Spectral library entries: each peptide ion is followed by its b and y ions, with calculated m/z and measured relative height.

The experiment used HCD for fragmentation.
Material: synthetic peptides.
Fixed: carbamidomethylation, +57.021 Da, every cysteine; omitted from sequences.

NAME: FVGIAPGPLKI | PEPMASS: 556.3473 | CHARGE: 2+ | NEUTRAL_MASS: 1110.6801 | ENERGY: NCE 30
productMz = 132.10; i = 0.02; annotation = y1
productMz = 247.14; i = 0.31; annotation = b2
productMz = 260.20; i = 0.06; annotation = y2
productMz = 304.17; i = 0.22; annotation = b3
productMz = 312.71; i = 0.02; annotation = y6++
productMz = 348.23; i = 0.01; annotation = y7++
productMz = 417.25; i = 0.04; annotation = b4
productMz = 470.33; i = 0.04; annotation = y4
productMz = 482.81; i = 0.02; annotation = y10++
productMz = 488.29; i = 0.04; annotation = b5
productMz = 527.36; i = 0.04; annotation = y5
productMz = 624.41; i = 0.57; annotation = y6
productMz = 695.45; i = 0.37; annotation = y7
productMz = 808.53; i = 0.05; annotation = y8
productMz = 852.50; i = 0.03; annotation = b9
productMz = 865.55; i = 1.00; annotation = y9
productMz = 964.62; i = 0.06; annotation = y10

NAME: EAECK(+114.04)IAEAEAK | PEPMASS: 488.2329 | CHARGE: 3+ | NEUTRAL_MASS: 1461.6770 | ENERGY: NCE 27
productMz = 147.11; i = 0.04; annotation = y1
productMz = 201.09; i = 0.10; annotation = b2
productMz = 218.15; i = 0.15; annotation = y2
productMz = 309.66; i = 0.05; annotation = y6++
productMz = 330.13; i = 0.03; annotation = b3
productMz = 347.19; i = 0.04; annotation = y3
productMz = 366.20; i = 0.02; annotation = y7++
productMz = 418.23; i = 0.24; annotation = y4
productMz = 487.27; i = 0.06; annotation = y8++
productMz = 490.16; i = 0.02; annotation = b4
productMz = 547.27; i = 0.44; annotation = y5
productMz = 567.28; i = 0.06; annotation = y9++
productMz = 618.31; i = 1.00; annotation = y6
productMz = 623.27; i = 0.07; annotation = b10++
productMz = 631.81; i = 0.02; annotation = y10++
productMz = 667.32; i = 0.02; annotation = y11++
productMz = 731.39; i = 0.16; annotation = y7
productMz = 732.30; i = 0.03; annotation = b5

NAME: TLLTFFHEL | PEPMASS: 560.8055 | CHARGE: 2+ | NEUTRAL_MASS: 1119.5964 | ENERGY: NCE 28
productMz = 215.14; i = 0.97; annotation = b2
productMz = 328.22; i = 0.11; annotation = b3
productMz = 398.20; i = 0.33; annotation = y3
productMz = 429.27; i = 0.04; annotation = b4
productMz = 453.74; i = 0.02; annotation = y7++
productMz = 545.27; i = 0.18; annotation = y4
productMz = 692.34; i = 0.27; annotation = y5
productMz = 793.39; i = 0.66; annotation = y6
productMz = 906.47; i = 1.00; annotation = y7
productMz = 1019.56; i = 0.03; annotation = y8

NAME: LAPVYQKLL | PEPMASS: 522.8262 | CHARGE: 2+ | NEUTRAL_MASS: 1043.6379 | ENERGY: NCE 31
productMz = 132.10; i = 0.05; annotation = y1
productMz = 185.13; i = 0.10; annotation = b2
productMz = 245.19; i = 0.04; annotation = y2
productMz = 282.18; i = 0.02; annotation = b3
productMz = 373.28; i = 0.07; annotation = y3
productMz = 430.77; i = 1.00; annotation = y7++
productMz = 466.28; i = 0.03; annotation = y8++
productMz = 501.34; i = 0.03; annotation = y4
productMz = 664.40; i = 0.21; annotation = y5
productMz = 763.47; i = 0.06; annotation = y6
productMz = 860.52; i = 0.10; annotation = y7

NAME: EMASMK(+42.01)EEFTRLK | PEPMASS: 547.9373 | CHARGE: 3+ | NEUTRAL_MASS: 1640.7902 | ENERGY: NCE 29
productMz = 147.11; i = 0.03; annotation = y1
productMz = 260.20; i = 0.02; annotation = y2
productMz = 261.09; i = 0.02; annotation = b2
productMz = 332.71; i = 0.02; annotation = y5++
productMz = 416.30; i = 0.02; annotation = y3
productMz = 461.75; i = 0.05; annotation = y7++
productMz = 517.35; i = 0.05; annotation = y4
productMz = 546.81; i = 0.38; annotation = y8++
productMz = 612.33; i = 0.47; annotation = y9++
productMz = 655.84; i = 1.00; annotation = y10++
productMz = 691.36; i = 1.00; annotation = y11++
productMz = 756.88; i = 0.05; annotation = y12++
productMz = 793.46; i = 0.08; annotation = y6
productMz = 922.50; i = 0.13; annotation = y7
productMz = 1092.60; i = 0.04; annotation = y8

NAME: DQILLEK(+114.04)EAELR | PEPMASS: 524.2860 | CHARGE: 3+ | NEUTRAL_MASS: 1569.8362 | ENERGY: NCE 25
productMz = 175.12; i = 0.06; annotation = y1
productMz = 244.09; i = 0.96; annotation = b2
productMz = 288.20; i = 0.16; annotation = y2
productMz = 357.18; i = 0.28; annotation = b3
productMz = 417.25; i = 0.16; annotation = y3
productMz = 430.24; i = 0.23; annotation = y6++
productMz = 470.26; i = 0.12; annotation = b4
productMz = 477.77; i = 0.01; annotation = b7++
productMz = 488.28; i = 0.31; annotation = y4
productMz = 494.76; i = 0.25; annotation = y7++
productMz = 542.29; i = 0.04; annotation = b8++
productMz = 551.30; i = 0.68; annotation = y8++
productMz = 583.34; i = 0.05; annotation = b5
productMz = 607.84; i = 0.96; annotation = y9++
productMz = 617.33; i = 0.32; annotation = y5
productMz = 664.38; i = 1.00; annotation = y10++
productMz = 712.39; i = 0.04; annotation = b6
productMz = 728.41; i = 0.02; annotation = y11++
productMz = 859.46; i = 0.10; annotation = y6
productMz = 988.51; i = 0.11; annotation = y7
productMz = 1101.59; i = 0.08; annotation = y8

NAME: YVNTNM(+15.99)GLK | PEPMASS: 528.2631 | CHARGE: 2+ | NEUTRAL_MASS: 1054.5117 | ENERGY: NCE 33
productMz = 147.11; i = 0.21; annotation = y1
productMz = 260.20; i = 0.02; annotation = y2
productMz = 263.14; i = 0.25; annotation = b2
productMz = 317.22; i = 0.11; annotation = y3
productMz = 377.18; i = 0.04; annotation = b3
productMz = 464.25; i = 0.11; annotation = y4
productMz = 578.30; i = 0.14; annotation = y5
productMz = 679.34; i = 0.23; annotation = y6
productMz = 793.39; i = 1.00; annotation = y7
productMz = 892.46; i = 0.18; annotation = y8

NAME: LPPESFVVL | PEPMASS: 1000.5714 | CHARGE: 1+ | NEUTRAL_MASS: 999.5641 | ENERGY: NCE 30
productMz = 211.14; i = 0.43; annotation = b2
productMz = 308.20; i = 0.05; annotation = b3
productMz = 437.24; i = 0.15; annotation = b4
productMz = 524.27; i = 0.12; annotation = b5
productMz = 671.34; i = 0.40; annotation = b6
productMz = 770.41; i = 0.89; annotation = b7
productMz = 790.43; i = 0.11; annotation = y7
productMz = 869.48; i = 0.62; annotation = b8
productMz = 887.49; i = 1.00; annotation = y8

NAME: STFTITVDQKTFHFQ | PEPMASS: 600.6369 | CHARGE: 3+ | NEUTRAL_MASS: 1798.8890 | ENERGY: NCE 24
productMz = 147.08; i = 0.16; annotation = y1
productMz = 189.09; i = 0.29; annotation = b2
productMz = 294.14; i = 0.08; annotation = y2
productMz = 336.16; i = 0.02; annotation = b3
productMz = 431.20; i = 0.02; annotation = y3
productMz = 437.20; i = 0.05; annotation = b4
productMz = 468.24; i = 0.05; annotation = y7++
productMz = 525.75; i = 0.04; annotation = y8++
productMz = 575.29; i = 0.06; annotation = y9++
productMz = 578.27; i = 0.02; annotation = y4
productMz = 625.81; i = 0.36; annotation = y10++
productMz = 679.32; i = 0.03; annotation = y5
productMz = 682.35; i = 0.39; annotation = y11++
productMz = 732.88; i = 0.63; annotation = y12++
productMz = 806.41; i = 1.00; annotation = y13++
productMz = 807.41; i = 0.19; annotation = y6
productMz = 856.94; i = 0.03; annotation = y14++
productMz = 935.47; i = 0.02; annotation = y7
productMz = 1050.50; i = 0.03; annotation = y8
productMz = 1149.57; i = 0.02; annotation = y9
productMz = 1250.62; i = 0.02; annotation = y10

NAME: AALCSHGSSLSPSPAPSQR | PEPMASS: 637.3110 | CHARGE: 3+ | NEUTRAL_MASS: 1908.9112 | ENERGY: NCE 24
productMz = 143.08; i = 0.02; annotation = b2
productMz = 175.12; i = 0.03; annotation = y1
productMz = 244.13; i = 0.06; annotation = y4++
productMz = 256.17; i = 0.03; annotation = b3
productMz = 328.18; i = 0.44; annotation = y6++
productMz = 371.70; i = 0.05; annotation = y7++
productMz = 416.20; i = 0.02; annotation = b4
productMz = 420.22; i = 0.53; annotation = y8++
productMz = 463.74; i = 0.12; annotation = y9++
productMz = 487.26; i = 0.19; annotation = y4
productMz = 492.73; i = 0.03; annotation = b10++
productMz = 536.25; i = 0.17; annotation = b11++
productMz = 558.30; i = 0.05; annotation = y5
productMz = 584.77; i = 0.08; annotation = b12++
productMz = 628.29; i = 0.19; annotation = b13++
productMz = 640.29; i = 0.03; annotation = b6
productMz = 655.35; i = 0.62; annotation = y6
productMz = 712.34; i = 0.02; annotation = b15++
productMz = 742.38; i = 0.12; annotation = y7
productMz = 784.34; i = 0.05; annotation = b8
productMz = 827.88; i = 0.03; annotation = y16++
productMz = 839.44; i = 0.39; annotation = y8
productMz = 871.37; i = 0.05; annotation = b9
productMz = 926.47; i = 0.03; annotation = y9
productMz = 984.46; i = 0.20; annotation = b10
productMz = 1071.49; i = 1.00; annotation = b11
productMz = 1255.57; i = 0.08; annotation = b13

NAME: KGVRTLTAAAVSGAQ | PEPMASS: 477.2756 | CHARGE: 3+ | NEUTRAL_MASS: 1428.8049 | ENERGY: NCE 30
productMz = 147.08; i = 0.97; annotation = y1
productMz = 218.11; i = 0.15; annotation = y2
productMz = 275.14; i = 0.03; annotation = y3
productMz = 285.19; i = 0.01; annotation = b3
productMz = 362.17; i = 0.04; annotation = y4
productMz = 378.74; i = 0.01; annotation = b7++
productMz = 414.26; i = 0.05; annotation = b8++
productMz = 449.78; i = 0.35; annotation = b9++
productMz = 485.30; i = 1.00; annotation = b10++
productMz = 534.83; i = 0.31; annotation = b11++
productMz = 578.35; i = 0.08; annotation = b12++
productMz = 606.86; i = 0.19; annotation = b13++
productMz = 642.38; i = 0.08; annotation = b14++
productMz = 655.42; i = 0.02; annotation = b6
productMz = 756.47; i = 0.01; annotation = b7
productMz = 827.51; i = 0.03; annotation = b8
productMz = 898.55; i = 0.07; annotation = b9
productMz = 969.58; i = 0.23; annotation = b10
productMz = 1068.65; i = 0.02; annotation = b11
productMz = 1212.71; i = 0.01; annotation = b13

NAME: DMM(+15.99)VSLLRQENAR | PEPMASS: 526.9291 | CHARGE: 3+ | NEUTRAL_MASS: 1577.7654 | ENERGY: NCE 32
productMz = 175.12; i = 0.13; annotation = y1
productMz = 246.16; i = 0.01; annotation = y2
productMz = 247.07; i = 0.10; annotation = b2
productMz = 360.20; i = 0.03; annotation = y3
productMz = 387.20; i = 0.03; annotation = y6++
productMz = 394.11; i = 0.14; annotation = b3
productMz = 443.75; i = 0.07; annotation = y7++
productMz = 489.24; i = 0.02; annotation = y4
productMz = 500.29; i = 0.11; annotation = y8++
productMz = 543.80; i = 0.78; annotation = y9++
productMz = 593.34; i = 1.00; annotation = y10++
productMz = 617.30; i = 0.03; annotation = y5
productMz = 666.86; i = 0.70; annotation = y11++

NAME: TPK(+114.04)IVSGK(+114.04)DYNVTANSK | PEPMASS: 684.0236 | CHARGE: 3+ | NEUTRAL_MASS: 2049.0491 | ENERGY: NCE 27
productMz = 147.11; i = 0.33; annotation = y1
productMz = 199.11; i = 0.18; annotation = b2
productMz = 234.14; i = 0.22; annotation = y2
productMz = 348.19; i = 0.20; annotation = y3
productMz = 419.22; i = 0.31; annotation = y4
productMz = 441.25; i = 0.33; annotation = b3
productMz = 520.27; i = 1.00; annotation = y5
productMz = 554.33; i = 0.32; annotation = b4
productMz = 577.81; i = 0.21; annotation = b9++
productMz = 619.34; i = 0.59; annotation = y6
productMz = 653.40; i = 0.41; annotation = b5
productMz = 655.82; i = 0.30; annotation = y11++
productMz = 659.34; i = 0.44; annotation = b10++
productMz = 699.34; i = 0.36; annotation = y12++
productMz = 716.36; i = 0.34; annotation = b11++
productMz = 733.38; i = 0.82; annotation = y7
productMz = 740.43; i = 0.17; annotation = b6
productMz = 748.87; i = 0.28; annotation = y13++
productMz = 765.90; i = 0.22; annotation = b12++
productMz = 797.45; i = 0.19; annotation = b7
productMz = 805.41; i = 0.15; annotation = y14++
productMz = 896.45; i = 0.47; annotation = y8
productMz = 1011.47; i = 0.63; annotation = y9